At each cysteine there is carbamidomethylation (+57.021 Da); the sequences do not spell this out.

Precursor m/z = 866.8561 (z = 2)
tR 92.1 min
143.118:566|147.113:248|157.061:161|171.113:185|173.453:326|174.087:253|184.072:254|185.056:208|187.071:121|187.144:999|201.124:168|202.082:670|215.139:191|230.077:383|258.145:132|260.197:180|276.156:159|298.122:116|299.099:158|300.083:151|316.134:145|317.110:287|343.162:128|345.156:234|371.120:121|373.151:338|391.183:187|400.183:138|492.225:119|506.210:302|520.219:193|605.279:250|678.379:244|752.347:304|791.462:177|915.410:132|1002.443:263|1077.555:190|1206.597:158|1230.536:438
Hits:
#1 NSDADPMSYFVDDEK	confident
Modifications: none
Calculated mass: 1731.6934 Da
Error: +2.5 ppm
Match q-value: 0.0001
From protein: Probable D-serine dehydratase (dsdA, Q8RFX6)
Species: Fusobacterium nucleatum
Observed mass: 1731.698 Da
Stretches of unproven order: N1-S2, A4-D5, P6-M7
Peak labels: y1 (147.11), a2 (174.09), b2-H2O (184.07), b2-NH3 (185.06), DA internal (187.07), b2 (202.08), y2-H2O (258.15), y2 (276.16), PMS-H2O internal (298.12), b3-H2O (299.10), b3-NH3 (300.08), PMS internal (316.13), b3 (317.11), b4-NH3 (371.12), y3 (391.18), y4 (506.21), y5 (605.28), y6 (752.35), y7 (915.41), y8 (1002.44), y10 (1230.54)

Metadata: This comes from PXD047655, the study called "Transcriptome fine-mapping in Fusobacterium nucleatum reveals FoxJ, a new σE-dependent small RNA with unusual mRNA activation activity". The sample material stems from Fusobacterium nucleatum subsp. nucleatum ATCC 23726. Conditions of this sample: strain: ATCC 23726; material: cells; genome: NZ_CP028109.1. Protease: trypsin. How were the spectra acquired? On Orbitrap Fusion, using HCD.